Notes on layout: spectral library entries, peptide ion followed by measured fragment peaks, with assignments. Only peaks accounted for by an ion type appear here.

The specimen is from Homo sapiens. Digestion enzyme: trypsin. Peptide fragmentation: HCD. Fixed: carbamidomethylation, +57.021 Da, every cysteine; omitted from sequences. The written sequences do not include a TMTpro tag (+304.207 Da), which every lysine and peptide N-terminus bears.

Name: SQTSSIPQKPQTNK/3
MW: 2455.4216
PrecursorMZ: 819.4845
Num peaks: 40
198.12 2 int. PQ-CO
226.12 7 int. PQ
305.22 25 intact tag
392.25 14 b1
446.26 2 y5++
451.32 19 y1
492.31 2 a2
520.31 12 b2
565.36 12 y2
593.36 3 a3
621.35 10 b3
658.42 27 int. PQK
662.42 10 y6++
666.41 19 y3
680.39 2 a4
690.37 5 b4-H2O
708.38 18 b4
766.46 3 y8-NH3++
767.42 9 a5
774.97 40 y8++
777.40 22 b5-H2O
783.46 22 b9++
795.42 59 b5
813.81 5 p-NH3+++
831.52 2 y9++
873.51 6 y5-H2O
874.50 7 y5-NH3
880.51 18 a6
883.53 4 int. PQKPQ
890.49 29 b6-H2O
891.52 100 y5
908.50 60 b6
984.58 2 int. PQKPQT
1003.56 2 b13++
1105.61 3 a8
1133.61 8 b8
1323.82 5 y6
1531.90 3 y8-NH3
1548.94 18 y8
1565.92 3 b9
ID confidence: 99%

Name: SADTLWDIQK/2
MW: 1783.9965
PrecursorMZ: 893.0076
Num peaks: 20
302.11 8 int. WD
305.22 39 intact tag
392.25 35 b1
451.32 68 y1
463.29 22 b2
562.35 14 y2-NH3
578.31 78 b3
579.38 60 y2
651.37 8 a4
679.36 74 b4
692.46 58 y3
764.45 23 a5
792.44 83 b5
807.49 41 y4
950.53 12 a6
978.52 27 b6
993.57 42 y5
1093.55 100 b7
1206.63 20 b8
1334.69 10 b9
ID confidence: 99%

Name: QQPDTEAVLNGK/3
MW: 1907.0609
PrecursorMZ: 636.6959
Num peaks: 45
143.12 3 int. AV-CO
171.11 2 int. AV
185.09 2 int. PD-CO
185.16 4 int. VL-CO
201.09 2 int. EA
203.10 1 int. TE-CO
213.09 18 int. PD
213.16 1 int. VL
228.13 2 int. LN
231.10 6 int. TE
296.12 23 int. PDT-H2O
302.13 4 int. TEA
305.22 5 intact tag
314.13 8 int. PDT
405.28 2 a1
433.27 24 b1
443.18 7 int. PDTE
451.32 9 y1
508.34 35 y2
514.21 5 int. PDTEA
533.34 6 a2
544.31 2 b2-NH3
561.33 100 b2
604.37 1 y3-H2O
605.36 14 y3-NH3
622.38 45 y3
717.46 1 y4-H2O
718.44 10 y4-NH3
735.47 24 y4
756.38 2 b4-NH3
773.41 24 b4
817.51 2 y5-NH3
834.54 4 y5
856.45 9 b5-H2O
874.46 9 b5
888.55 1 y6-NH3
905.57 2 y6
975.51 2 a6
985.49 2 b6-H2O
1003.50 16 b6
1046.54 3 a7
1056.53 1 b7-H2O
1074.54 28 b7
1145.61 1 a8
1173.61 5 b8
ID confidence: 99%

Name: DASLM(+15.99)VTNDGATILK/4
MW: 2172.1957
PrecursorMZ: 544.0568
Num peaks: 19
287.10 7 int. NDG
305.21 21 intact tag
345.14 5 int. DGAT
392.25 12 a1
420.24 10 b1
451.32 100 y1
491.28 5 b2
550.32 7 a3
560.30 18 b3-H2O
564.40 63 y2
568.34 19 y8++
578.31 33 b3
673.38 12 b4-H2O
677.49 8 y3
691.40 45 b4
774.43 7 b5-CH4SO
778.53 7 y4
838.43 26 b5
937.50 11 b6
ID confidence: 99%

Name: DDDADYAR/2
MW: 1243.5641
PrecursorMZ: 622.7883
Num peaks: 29
112.09 5 R-NH3 immonium
136.08 35 Y immonium
157.11 2 y1-H2O
158.09 14 y1-NH3
175.12 67 y1
187.07 2 int. DA
207.11 4 int. YA-CO
229.13 11 y2-NH3
235.11 5 int. YA
246.16 7 y2
302.10 2 int. DDA
305.22 6 intact tag
350.13 4 int. ADY
392.19 10 y3-NH3
409.22 100 y3
417.12 5 int. DDAD
420.24 5 b1
507.22 5 y4-NH3
524.25 5 y4
535.27 7 b2
595.28 62 y5
650.30 23 b3
693.28 3 y6-NH3
710.31 33 y6
721.32 7 b4
825.33 33 y7
836.36 49 b5
971.43 5 a6
999.42 6 b6
ID confidence: 99%